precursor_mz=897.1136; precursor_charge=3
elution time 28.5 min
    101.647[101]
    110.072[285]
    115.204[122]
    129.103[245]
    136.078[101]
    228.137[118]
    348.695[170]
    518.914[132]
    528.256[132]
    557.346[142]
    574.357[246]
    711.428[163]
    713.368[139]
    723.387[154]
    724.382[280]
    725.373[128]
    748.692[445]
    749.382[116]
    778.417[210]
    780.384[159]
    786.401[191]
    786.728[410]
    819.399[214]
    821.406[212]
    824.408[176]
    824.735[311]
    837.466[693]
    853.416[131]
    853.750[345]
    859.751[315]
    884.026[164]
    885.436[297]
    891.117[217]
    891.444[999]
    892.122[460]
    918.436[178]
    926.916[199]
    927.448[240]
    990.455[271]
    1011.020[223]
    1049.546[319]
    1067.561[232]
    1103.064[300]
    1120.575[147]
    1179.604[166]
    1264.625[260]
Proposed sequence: QERNPVIPDASGHDEWFHKLNSL, probable
Chemical formula: C119H177N35O37
Theoretical neutral mass: 2688.3045 Da
Explained intensity: 37%
Backbone bonds with an ion: 8 of 22
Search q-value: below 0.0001
Taxon: Acididesulfobacillus acetoxydans
Observed mass: 2688.319 Da
Order not fixed by the main ion series: Q1-N4, P5-V6, P8-D9, S11-G12, H13-F17, K19-L23
Identified fragments: 574.357 = y5+ | 711.428 = y6+ | 926.916 = y16++ | 528.256 = b4+ | 724.382 = b6+ | 837.466 = b7+ | 1049.546 = b9+ | 1120.575 = b10+ | 1264.625 = b12+ | 918.436 = y16-NH3++ | 891.117 = prec-H2O+++ | 891.444 = prec-NH3+++ | 110.072 = immonium H

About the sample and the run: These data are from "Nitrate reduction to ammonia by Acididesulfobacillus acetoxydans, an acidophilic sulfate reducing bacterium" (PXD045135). The sample was obtained from Acididesulfobacillus acetoxydans. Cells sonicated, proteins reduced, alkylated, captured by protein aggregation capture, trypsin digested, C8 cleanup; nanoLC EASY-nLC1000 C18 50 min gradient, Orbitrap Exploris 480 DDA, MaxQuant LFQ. Experimental condition: strain: DSM 29876; material: cells; medium: anoxic basal medium with glycerol and yeast extract; time: mid-exponential phase; treatment: sulfate as electron acceptor (20 mM sulfate). Digestion: trypsin. Acquisition details: instrument Orbitrap Exploris 480, fragmentation HCD.